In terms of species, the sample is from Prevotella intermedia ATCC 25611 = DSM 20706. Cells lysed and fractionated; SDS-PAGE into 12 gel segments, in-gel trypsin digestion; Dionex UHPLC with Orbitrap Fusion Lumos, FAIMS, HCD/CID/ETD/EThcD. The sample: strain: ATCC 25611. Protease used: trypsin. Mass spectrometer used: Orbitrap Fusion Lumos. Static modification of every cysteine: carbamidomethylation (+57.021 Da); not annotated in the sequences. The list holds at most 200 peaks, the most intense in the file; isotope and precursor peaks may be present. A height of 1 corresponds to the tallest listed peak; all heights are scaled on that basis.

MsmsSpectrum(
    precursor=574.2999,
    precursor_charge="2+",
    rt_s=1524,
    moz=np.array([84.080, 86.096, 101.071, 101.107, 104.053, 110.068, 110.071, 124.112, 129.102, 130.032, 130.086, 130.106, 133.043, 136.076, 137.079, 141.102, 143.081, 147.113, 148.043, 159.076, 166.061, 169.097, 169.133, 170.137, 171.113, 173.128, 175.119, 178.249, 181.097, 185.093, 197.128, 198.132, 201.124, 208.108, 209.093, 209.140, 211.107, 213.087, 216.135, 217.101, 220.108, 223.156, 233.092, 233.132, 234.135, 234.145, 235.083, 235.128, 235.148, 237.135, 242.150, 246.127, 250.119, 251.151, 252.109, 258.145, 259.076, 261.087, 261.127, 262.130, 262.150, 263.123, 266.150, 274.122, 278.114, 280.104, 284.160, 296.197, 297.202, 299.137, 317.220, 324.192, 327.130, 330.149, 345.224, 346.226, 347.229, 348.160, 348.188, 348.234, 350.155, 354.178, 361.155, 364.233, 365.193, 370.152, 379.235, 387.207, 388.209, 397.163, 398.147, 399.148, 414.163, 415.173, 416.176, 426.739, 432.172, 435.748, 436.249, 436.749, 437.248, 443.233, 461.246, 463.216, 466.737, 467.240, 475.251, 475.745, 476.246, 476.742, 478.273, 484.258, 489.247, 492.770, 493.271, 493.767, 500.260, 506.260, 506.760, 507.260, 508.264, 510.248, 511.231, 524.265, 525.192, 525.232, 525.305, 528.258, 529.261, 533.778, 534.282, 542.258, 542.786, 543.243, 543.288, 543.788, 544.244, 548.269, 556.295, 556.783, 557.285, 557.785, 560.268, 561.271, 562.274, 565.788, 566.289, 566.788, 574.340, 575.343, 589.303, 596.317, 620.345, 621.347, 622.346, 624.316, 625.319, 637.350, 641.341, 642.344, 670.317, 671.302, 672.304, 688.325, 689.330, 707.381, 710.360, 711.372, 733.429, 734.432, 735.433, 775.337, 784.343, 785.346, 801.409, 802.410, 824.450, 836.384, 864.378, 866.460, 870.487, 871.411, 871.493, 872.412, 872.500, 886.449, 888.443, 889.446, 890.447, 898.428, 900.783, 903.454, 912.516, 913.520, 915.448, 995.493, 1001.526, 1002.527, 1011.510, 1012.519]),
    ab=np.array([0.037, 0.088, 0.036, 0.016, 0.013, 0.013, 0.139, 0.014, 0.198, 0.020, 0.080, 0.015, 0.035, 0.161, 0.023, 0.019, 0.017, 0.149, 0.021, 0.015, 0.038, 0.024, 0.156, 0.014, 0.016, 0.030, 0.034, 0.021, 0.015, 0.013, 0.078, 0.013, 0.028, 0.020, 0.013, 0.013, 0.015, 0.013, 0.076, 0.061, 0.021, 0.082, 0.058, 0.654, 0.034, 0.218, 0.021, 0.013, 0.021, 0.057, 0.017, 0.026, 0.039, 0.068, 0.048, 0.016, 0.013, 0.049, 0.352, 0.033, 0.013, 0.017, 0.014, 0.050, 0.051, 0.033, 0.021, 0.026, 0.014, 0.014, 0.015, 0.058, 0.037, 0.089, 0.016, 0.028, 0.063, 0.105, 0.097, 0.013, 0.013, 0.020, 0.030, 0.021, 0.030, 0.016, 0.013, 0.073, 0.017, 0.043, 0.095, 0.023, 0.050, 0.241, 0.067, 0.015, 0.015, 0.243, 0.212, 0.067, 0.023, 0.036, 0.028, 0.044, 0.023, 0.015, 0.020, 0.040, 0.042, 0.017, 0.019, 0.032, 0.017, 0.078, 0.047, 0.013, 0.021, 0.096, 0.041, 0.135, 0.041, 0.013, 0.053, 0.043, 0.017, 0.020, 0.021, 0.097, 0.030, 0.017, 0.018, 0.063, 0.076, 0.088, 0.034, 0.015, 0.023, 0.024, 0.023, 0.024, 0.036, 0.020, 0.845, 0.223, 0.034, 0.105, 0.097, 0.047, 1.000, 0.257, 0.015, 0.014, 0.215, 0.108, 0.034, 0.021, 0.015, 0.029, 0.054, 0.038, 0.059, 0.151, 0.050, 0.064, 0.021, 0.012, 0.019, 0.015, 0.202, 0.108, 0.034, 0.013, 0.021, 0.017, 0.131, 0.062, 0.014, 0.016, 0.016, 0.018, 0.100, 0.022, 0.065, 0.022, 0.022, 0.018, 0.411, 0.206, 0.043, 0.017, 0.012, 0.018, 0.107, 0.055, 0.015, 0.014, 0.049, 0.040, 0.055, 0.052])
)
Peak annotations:
- 147.113: y1+
- 234.145: y2+
- 347.229: y3+
- 507.260: y4+
- 620.345: y5+
- 733.429: y6+
- 870.487: y7+
- 435.748: y7++
- 492.770: y8++
- 278.114: b2+
- 415.173: b3+
- 528.258: b4+
- 641.341: b5+
- 129.102: y1-H2O+
- 130.086: y1-NH3+
- 216.135: y2-H2O+
- 489.247: y4-H2O+
- 426.739: y7-H2O++
- 484.258: y8-NH3++
- 261.087: b2-NH3+
- 397.163: b3-H2O+
- 398.147: b3-NH3+
- 510.248: b4-H2O+
- 511.231: b4-NH3+
- 624.316: b5-NH3+
- 784.343: b6-NH3+
- 250.119: a2+
- 500.260: a4+
- 565.788: p-NH3++
- 361.155: int(CIS)
- 364.233: int(HII)
- 365.193: int(NHI)
- 387.207: int(IIC)
- 524.265: int(HIIC)
- 84.080: immonium K-NH3
- 86.096: immonium L/I
- 101.107: immonium K
- 110.071: immonium H
- 133.043: immonium C(cam)
- 136.076: immonium Y
- 130.106: y1-H2O+ M+1
- 137.079: immonium Y M+1
- 235.148: y2+ M+1
- 348.234: y3+ M+1
- 388.209: int(IIC) M+1
- 399.148: b3-NH3+ M+1
- 416.176: b3+ M+1
- 436.249: y7++ M+1
- 436.749: y7++ M+2
- 437.248: y7++ M+3
- 493.271: y8++ M+1
- 508.264: y4+ M+1
- 529.261: b4+ M+1
- 566.289: p-NH3++ M+1
- 566.788: p-NH3++ M+2
- 621.347: y5+ M+1
- 622.346: y5+ M+2
- 625.319: b5-NH3+ M+1
- 642.344: b5+ M+1
- 734.432: y6+ M+1
- 735.433: y6+ M+2
- 785.346: b6-NH3+ M+1
- 871.493: y7+ M+1
- 872.500: y7+ M+2
Peptide call: YNHIICISK
Probability: 0.99
Could also be: nothing close
PTMs: only the fixed ones | Molecular formula: C51H82N14O14S | Theoretical neutral mass: 1146.5856 Da | Explained intensity: 36% | Cleavages seen: 8 of 8 | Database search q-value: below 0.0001 | Measured neutral mass: 1146.585 Da
Probable second peptide in the scan: M[+15.9949]LSLQPDNSK (2+), giving b2+ 261.127, b3+ 348.160, y3+ 348.188, b4+ 461.246, y4+ 463.216, y5+ 560.268, b5+ 589.303, y6+ 688.325, y7+ 801.409, y8+ 888.443, y9+ 1001.526